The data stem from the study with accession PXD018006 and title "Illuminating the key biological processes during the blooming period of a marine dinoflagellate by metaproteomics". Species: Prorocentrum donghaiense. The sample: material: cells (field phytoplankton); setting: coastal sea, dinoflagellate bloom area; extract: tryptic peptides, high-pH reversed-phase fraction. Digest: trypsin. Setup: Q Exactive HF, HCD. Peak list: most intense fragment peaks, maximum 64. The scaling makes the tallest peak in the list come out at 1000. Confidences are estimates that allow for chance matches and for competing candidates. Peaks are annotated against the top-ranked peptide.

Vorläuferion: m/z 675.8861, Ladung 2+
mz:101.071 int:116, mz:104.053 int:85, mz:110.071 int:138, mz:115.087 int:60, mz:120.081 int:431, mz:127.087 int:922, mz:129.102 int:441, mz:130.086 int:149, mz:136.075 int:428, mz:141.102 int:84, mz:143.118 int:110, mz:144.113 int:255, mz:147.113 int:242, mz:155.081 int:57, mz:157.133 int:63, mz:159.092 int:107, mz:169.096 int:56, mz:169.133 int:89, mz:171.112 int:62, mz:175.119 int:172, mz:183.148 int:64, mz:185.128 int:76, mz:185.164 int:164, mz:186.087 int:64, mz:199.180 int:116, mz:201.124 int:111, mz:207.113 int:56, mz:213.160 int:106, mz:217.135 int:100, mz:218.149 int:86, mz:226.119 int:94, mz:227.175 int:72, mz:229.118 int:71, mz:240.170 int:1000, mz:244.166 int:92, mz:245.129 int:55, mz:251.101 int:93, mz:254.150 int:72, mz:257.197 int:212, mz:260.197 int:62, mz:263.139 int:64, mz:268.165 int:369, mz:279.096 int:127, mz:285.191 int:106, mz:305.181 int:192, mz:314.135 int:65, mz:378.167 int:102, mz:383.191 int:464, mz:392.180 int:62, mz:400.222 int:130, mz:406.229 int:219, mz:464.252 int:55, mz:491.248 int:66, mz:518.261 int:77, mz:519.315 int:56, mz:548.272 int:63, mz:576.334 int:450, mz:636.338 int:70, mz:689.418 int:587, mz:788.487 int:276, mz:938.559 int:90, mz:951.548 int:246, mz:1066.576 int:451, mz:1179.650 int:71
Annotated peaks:
ion	m/z
y1+	147.113
y2+	218.149
y3+	305.181
y4+	406.229
y5+	519.315
y6+	576.334
y7+	689.418
y8+	788.487
y9+	951.548
y10+	1066.576
y11+	1179.650
b2+	285.191
b3+	400.222
y1-H2O+	129.102
y1-NH3+	130.086
y2-NH3+	201.124
b2-NH3+	268.165
b3-NH3+	383.191
a1+	144.113
a2+	257.197
int(LG-CO)	143.118
int(LG)	171.112
int(VL-CO)	185.164
int(VL)	213.160
int(LD)	229.118
int(DY-CO)	251.101
int(YV)	263.139
int(DY)	279.096
int(DYV)	378.167
int(LDY)	392.180
int(LDYV)	491.248
imm Y	136.075
ID: K[+43.0058]LDYVLGLTSAK
Confidence in the match: 65%
Next best: [+43.0058]-KLDYVLGLTSAK [25%]
The fragments leave the site open.
Measured neutral mass: 1349.758 Da